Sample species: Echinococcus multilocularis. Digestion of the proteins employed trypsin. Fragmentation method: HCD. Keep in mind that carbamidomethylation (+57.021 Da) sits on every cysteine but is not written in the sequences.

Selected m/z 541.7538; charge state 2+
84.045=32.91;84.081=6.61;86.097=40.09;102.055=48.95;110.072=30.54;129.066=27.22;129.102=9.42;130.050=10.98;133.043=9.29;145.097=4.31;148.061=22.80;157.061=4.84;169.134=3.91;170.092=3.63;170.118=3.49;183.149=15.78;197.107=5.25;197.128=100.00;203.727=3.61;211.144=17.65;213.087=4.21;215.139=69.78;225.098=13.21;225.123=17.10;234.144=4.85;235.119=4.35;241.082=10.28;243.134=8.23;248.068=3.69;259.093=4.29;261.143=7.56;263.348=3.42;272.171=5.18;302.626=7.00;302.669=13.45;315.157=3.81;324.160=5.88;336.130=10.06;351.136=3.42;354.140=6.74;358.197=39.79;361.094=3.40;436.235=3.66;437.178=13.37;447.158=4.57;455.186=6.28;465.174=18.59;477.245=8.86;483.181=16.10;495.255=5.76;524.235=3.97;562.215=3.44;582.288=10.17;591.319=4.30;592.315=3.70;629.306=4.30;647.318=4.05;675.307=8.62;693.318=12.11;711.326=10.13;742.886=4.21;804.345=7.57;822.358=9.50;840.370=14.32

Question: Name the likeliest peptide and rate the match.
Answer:
1. EIEESHPLE	99%

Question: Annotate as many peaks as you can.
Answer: 84.045 imm(E-H2O) | 86.097 imm(L/I) | 102.055 a1 | 110.072 imm(H) | 130.050 y1-H2O | 148.061 y1 | 183.149 internal PL-CO | 211.144 internal PL | 215.139 a2 | 225.098 internal SH | 225.123 b2-H2O | 235.119 internal HP | 241.082 internal EE-H2O | 243.134 b2 | 259.093 internal EE | 261.143 y2 | 336.130 internal ESH-H2O | 354.140 internal ESH | 358.197 y3 | 477.245 y4-H2O | 483.181 internal EESH | 495.255 y4 | 582.288 y5 | 693.318 y6-H2O | 711.326 y6 | 804.345 b7-H2O | 822.358 b7 | 840.370 y7

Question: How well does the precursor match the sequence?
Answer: Compared with the calculated m/z (541.7537), the error amounts to +0.3 ppm.